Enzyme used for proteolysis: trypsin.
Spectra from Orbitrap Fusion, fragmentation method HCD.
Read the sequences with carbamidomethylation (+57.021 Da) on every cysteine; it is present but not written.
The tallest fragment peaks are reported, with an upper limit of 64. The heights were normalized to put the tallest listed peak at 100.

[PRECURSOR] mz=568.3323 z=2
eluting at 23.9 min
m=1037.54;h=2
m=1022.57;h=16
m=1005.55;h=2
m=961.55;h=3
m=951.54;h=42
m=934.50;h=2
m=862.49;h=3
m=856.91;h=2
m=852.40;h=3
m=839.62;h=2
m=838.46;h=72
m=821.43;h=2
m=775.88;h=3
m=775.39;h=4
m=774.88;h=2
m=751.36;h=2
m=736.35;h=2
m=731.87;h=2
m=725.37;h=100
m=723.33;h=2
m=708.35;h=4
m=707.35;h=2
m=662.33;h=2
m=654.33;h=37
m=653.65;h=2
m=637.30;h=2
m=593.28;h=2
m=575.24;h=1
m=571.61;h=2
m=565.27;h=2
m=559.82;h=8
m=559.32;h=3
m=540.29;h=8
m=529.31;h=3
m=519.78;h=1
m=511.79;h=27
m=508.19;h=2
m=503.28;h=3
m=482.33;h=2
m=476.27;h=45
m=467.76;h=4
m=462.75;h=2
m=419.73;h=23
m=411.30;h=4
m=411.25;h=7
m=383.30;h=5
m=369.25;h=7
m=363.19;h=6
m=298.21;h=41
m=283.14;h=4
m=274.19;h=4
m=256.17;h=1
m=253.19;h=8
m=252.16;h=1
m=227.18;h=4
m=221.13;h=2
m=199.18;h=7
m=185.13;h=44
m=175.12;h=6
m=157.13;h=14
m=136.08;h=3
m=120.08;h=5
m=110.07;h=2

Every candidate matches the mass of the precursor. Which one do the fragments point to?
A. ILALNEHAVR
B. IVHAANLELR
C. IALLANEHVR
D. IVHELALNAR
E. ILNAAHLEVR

IALLANEHVR, candidate C. How many b and y ions does each candidate match? 13 for A, 4 for B, 19 for C, 4 for D and 7 for E.

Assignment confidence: secure
Marked peaks:
ion	m/z
y1	175.12
y2	274.19
y3	411.25
y4	540.29
y5	654.33
y6	725.37
y6(2+)	363.19
y7	838.46
y7(2+)	419.73
y8	951.54
y8(2+)	476.27
y9	1022.57
y9(2+)	511.79
b2	185.13
b3	298.21
b4	411.30
b5	482.33
b8	862.49
b9	961.55
y6-17	708.35
y7-17	821.43
y8-17	934.50
y8-17(2+)	467.76
y9-17	1005.55
y9-17(2+)	503.28
a2	157.13
a4	383.30
precursor-18(2+)	559.32
precursor-17(2+)	559.82
LL-28 internal	199.18
LL internal	227.18
ALLA internal	369.25
immonium H	110.07